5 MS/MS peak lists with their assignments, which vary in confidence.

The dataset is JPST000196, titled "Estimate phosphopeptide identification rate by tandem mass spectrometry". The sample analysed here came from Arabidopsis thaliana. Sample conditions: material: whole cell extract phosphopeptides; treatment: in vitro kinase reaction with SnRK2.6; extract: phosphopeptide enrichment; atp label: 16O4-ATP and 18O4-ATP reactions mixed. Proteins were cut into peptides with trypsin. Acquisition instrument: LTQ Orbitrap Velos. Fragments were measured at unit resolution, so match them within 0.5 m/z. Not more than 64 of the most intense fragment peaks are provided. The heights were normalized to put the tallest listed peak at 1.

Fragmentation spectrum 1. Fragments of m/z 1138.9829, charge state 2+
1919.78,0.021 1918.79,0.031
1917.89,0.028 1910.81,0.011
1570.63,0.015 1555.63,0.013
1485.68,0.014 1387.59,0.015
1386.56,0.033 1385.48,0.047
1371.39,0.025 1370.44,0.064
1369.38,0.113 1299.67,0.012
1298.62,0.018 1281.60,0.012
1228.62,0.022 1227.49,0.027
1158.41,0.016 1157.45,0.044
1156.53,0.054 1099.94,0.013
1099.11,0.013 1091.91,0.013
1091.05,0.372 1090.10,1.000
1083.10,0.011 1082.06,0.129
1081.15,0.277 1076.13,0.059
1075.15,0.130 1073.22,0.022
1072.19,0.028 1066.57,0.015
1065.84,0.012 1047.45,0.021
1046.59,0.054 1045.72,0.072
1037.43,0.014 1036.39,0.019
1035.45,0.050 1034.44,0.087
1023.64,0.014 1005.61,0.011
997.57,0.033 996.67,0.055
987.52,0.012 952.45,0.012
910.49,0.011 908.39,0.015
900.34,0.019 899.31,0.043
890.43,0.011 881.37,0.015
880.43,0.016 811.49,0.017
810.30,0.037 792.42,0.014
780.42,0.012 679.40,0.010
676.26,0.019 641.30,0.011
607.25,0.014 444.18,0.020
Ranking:
  LRPSSS(ph)SIPEEDEEYTDSR 0.30
  LRPSS(ph)SSIPEEDEEYTDSR 0.25
  LRPS(ph)SSSIPEEDEEYTDSR 0.25
  LRPSSSS(ph)IPEEDEEYTDSR 0.15
Localization is not certain.
Marked peaks (first sequence): {"b8-H3PO4": 810.30, "b8-H3PO4 isotope": 811.49, "y7": 899.31, "y7 isotope": 900.34, "precursor-H3PO4^2+": 1090.10, "y11": 1369.38, "y11 isotope": 1370.44, "b17-H3PO4": 1917.89, "b17-H3PO4 isotope": 1918.79}

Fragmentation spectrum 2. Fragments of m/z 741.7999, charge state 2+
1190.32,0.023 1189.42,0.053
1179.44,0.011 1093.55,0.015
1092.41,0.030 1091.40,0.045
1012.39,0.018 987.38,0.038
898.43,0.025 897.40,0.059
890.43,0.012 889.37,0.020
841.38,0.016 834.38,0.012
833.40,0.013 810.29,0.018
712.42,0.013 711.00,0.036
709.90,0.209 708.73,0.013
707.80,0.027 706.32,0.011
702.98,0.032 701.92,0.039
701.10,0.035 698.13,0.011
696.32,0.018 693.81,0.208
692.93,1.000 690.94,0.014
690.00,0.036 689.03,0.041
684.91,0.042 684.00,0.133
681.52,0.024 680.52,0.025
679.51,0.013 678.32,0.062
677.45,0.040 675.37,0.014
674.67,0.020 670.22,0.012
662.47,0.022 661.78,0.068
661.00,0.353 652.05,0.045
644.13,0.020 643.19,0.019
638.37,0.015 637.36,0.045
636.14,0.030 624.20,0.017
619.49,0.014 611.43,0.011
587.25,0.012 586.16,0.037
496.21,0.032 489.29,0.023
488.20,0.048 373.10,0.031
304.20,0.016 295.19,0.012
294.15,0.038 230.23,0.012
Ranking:
  RFS(ph)DSSVQSDM(ox)K 0.98
Modifications: phosphorylation on S3 and oxidation on M11
Error: -0.4 ppm
Order not shown by the fragments: R1-D4, S5-Q8, S9-D10, M11-K12
Marked peaks: {"y2": 294.15, "b3-H3PO4": 373.10, "b4-H3PO4": 488.20, "y4": 496.21, "b4": 586.16, "b4 isotope": 587.25, "b6-H3PO4": 662.47, "precursor-H3PO4^2+": 692.93, "b8-H3PO4": 889.37, "b8-H3PO4 isotope": 890.43, "y8": 897.40, "y8 isotope": 898.43, "b8": 987.38, "b10-H3PO4": 1091.40, "b10-H3PO4 isotope": 1092.41, "b10": 1189.42, "b10 isotope": 1190.32}

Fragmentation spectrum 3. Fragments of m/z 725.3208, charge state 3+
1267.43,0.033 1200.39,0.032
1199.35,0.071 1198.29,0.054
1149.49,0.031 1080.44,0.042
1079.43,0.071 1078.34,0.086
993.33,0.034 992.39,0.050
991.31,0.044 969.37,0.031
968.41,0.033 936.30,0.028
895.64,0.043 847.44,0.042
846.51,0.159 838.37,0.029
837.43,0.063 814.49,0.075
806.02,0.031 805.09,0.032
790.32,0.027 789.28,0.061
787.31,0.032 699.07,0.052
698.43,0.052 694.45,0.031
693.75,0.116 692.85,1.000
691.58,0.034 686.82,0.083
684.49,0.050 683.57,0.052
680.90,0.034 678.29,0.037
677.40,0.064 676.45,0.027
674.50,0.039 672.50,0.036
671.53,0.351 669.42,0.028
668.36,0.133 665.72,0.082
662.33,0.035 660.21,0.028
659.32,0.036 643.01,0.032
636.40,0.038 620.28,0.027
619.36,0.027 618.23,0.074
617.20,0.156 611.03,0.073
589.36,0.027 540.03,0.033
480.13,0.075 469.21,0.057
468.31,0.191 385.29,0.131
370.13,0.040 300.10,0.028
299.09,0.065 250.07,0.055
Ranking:
  RTDESEAM(ox)SEDVNKT(ph)PLR 0.85
  something else 0.15
Modifications: oxidation on M8 and phosphorylation on T15
Error: +2.2 ppm
Order not shown by the fragments: R1-S5, E6-A7, S9-D11, V12-N13, P16-R18
Marked peaks: {"y3": 385.29, "y4-H3PO4": 468.31, "y4-H3PO4 isotope": 469.21, "b5": 589.36, "y5-H2O": 676.45, "precursor-H3PO4^3+": 692.85, "y5": 694.45, "b7": 789.28, "b14^2+": 805.09, "b15-H3PO4^2+": 846.51, "b8": 936.30, "b11": 1267.43}

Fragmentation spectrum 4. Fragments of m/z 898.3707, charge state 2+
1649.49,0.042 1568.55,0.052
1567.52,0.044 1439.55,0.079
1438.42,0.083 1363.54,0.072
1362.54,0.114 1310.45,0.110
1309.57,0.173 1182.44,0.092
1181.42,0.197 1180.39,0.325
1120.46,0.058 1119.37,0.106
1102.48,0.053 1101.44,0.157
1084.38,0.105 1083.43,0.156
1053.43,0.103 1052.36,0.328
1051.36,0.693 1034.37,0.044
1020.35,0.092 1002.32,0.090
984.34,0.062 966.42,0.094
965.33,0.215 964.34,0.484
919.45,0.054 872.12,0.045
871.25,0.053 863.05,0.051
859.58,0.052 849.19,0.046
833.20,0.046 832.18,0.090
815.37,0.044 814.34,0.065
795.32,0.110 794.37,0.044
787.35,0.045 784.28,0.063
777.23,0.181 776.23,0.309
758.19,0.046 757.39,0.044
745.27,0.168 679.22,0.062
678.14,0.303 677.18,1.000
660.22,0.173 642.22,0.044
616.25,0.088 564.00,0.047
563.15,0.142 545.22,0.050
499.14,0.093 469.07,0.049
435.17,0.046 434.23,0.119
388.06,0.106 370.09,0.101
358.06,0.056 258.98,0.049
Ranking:
  VEEEEESSTVNEGDDK 0.99
Modifications: none
Error: -0.6 ppm
Order not shown by the fragments: V1-E2, G13-D15
Marked peaks: {"b3": 358.06, "y4": 434.23, "y4 isotope": 435.17, "b4-H2O": 469.07, "y5-H2O": 545.22, "y5": 563.15, "y5 isotope": 564.00, "b5": 616.25, "y6-NH3": 660.22, "y6": 677.18, "y6 isotope": 678.14, "b6": 745.27, "y7-H2O": 758.19, "y7": 776.23, "y7 isotope": 777.23, "y14^2+": 784.28, "b7-H2O": 814.34, "b7-H2O isotope": 815.37, "b7": 832.18, "b7 isotope": 833.20, "b8": 919.45, "y9": 964.34, "y9 isotope": 965.33, "b9-H2O": 1002.32, "b9": 1020.35, "y10-NH3": 1034.37, "y10": 1051.36, "y10 isotope": 1052.36, "b10-H2O": 1101.44, "b10-H2O isotope": 1102.48, "b10": 1119.37, "b10 isotope": 1120.46, "y11": 1180.39, "y11 isotope": 1181.42, "y12": 1309.57, "y12 isotope": 1310.45, "b12": 1362.54, "b12 isotope": 1363.54, "y13": 1438.42, "y13 isotope": 1439.55, "y14": 1567.52, "y14 isotope": 1568.55, "b15": 1649.49}

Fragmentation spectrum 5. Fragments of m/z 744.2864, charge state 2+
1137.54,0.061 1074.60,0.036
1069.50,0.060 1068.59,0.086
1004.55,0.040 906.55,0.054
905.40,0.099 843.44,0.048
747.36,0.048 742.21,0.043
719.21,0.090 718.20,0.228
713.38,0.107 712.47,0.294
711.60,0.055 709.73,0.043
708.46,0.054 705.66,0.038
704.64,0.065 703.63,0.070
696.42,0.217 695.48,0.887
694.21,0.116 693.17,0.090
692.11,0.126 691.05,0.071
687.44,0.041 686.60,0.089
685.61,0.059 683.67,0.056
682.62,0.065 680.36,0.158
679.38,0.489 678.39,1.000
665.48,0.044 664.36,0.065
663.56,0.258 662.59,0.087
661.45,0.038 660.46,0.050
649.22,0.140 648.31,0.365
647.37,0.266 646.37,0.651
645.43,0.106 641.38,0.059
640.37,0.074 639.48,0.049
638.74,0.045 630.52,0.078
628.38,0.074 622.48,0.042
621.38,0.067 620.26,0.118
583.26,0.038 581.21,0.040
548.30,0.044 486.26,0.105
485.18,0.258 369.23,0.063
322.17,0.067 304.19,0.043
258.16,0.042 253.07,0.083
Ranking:
  HDS(ph)YYPPPEM(ox)R 0.90
Modifications: phosphorylation on S3 and oxidation on M10
Error: -0.4 ppm
Order not shown by the fragments: H1-D2, S3-Y4, Y5-P6, P8-R11
Marked peaks: {"b2": 253.07, "y2-H2O": 304.19, "b4-H3PO4": 485.18, "b4-H3PO4 isotope": 486.26, "y4": 548.30, "b4": 583.26, "y5-NH3": 628.38, "y5": 645.43, "b5-H3PO4": 648.31, "b5-H3PO4 isotope": 649.22, "precursor-H3PO4^2+": 695.48, "a5": 718.20, "b6": 843.44, "y7": 905.40, "y7 isotope": 906.55, "y8 or b9-H3PO4": 1068.59, "y9-H3PO4": 1137.54}